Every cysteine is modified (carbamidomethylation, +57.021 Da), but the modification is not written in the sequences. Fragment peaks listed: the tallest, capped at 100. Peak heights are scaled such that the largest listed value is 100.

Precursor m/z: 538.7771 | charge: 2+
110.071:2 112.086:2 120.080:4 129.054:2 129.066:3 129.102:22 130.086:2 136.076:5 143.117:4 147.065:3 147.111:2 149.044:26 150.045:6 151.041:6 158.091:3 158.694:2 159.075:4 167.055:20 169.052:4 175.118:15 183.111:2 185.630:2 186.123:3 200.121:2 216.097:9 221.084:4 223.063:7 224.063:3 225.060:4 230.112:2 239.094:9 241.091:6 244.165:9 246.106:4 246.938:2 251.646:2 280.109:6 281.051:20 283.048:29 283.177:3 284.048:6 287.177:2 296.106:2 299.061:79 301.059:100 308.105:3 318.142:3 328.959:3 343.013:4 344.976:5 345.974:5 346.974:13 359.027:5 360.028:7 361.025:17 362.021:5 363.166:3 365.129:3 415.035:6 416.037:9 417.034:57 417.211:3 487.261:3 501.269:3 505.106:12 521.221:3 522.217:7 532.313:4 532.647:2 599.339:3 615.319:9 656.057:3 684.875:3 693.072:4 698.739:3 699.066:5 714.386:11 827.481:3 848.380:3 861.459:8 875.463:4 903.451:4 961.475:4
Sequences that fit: {"TNFVQTPNR": 0.90}
PTMs: none; Chemical formula: C46H73N15O15; Calculated monoisotopic mass: 1075.5411 Da; Share of listed intensity explained: 9%; Precursor neutral mass: 1075.540 Da; Residues whose order the peaks leave open: T1-N2, T6-N8
Explained peaks:
imm R-NH3: 112.086
imm F: 120.080
y1-NH3+: 158.091
y1+: 175.118
b2+: 216.097
b3+: 363.166
y4+: 487.261
y5+: 615.319
y6+: 714.386
y7+: 861.459

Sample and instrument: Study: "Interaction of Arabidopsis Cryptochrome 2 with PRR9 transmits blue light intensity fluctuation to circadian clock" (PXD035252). Source organism: Arabidopsis thaliana. Two-week-old PRR9:PRR9-GFP seedlings, 5 h blue light; GFP-Trap immunoprecipitation, on-bead trypsin digestion; 20 cm EASY-Spray C18 nanoLC, 75 min gradient; Orbitrap Fusion Lumos DDA with HCD; Proteome Discoverer 2.4 with phosphorylation as variable modification. Proteins were digested with trypsin. Which instrument and fragmentation? Orbitrap Fusion Lumos and HCD.